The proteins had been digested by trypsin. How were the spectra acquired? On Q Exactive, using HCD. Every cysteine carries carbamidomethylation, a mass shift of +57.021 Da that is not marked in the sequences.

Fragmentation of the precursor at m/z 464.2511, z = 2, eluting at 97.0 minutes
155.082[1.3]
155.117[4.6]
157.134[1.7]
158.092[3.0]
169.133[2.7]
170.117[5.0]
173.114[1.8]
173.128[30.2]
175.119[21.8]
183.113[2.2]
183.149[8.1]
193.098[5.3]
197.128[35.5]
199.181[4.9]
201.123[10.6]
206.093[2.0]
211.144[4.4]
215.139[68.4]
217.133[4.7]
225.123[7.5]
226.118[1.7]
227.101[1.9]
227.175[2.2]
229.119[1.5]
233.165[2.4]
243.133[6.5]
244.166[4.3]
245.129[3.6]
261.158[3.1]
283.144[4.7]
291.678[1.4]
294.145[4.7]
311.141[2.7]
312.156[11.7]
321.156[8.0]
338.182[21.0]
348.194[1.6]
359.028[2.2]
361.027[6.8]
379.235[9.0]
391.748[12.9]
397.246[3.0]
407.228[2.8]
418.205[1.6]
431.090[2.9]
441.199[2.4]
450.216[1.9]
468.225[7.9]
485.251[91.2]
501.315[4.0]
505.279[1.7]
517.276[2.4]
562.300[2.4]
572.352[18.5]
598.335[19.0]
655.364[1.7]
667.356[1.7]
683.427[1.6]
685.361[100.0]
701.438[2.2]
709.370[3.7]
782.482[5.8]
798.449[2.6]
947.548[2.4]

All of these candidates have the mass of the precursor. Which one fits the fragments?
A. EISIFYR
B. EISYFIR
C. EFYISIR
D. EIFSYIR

A fits best. b and y ions matched: 7 for A, 5 for B, 2 for C and 4 for D.

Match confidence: 0.99
Assigned peaks:
158.09  y1-17
173.13  int(IS-28)
175.12  y1
183.11  int(IS-18)
201.12  int(IS)
215.14  a2
225.12  b2-18
233.17  int(IF-28)
243.13  b2
261.16  int(IF)
283.14  int(FY-28)
311.14  int(FY)
312.16  b3-18
321.16  y2-17
338.18  y2
348.19  int(SIF)
468.23  y3-17
485.25  y3
598.34  y4
667.36  y5-18
685.36  y5
798.45  y6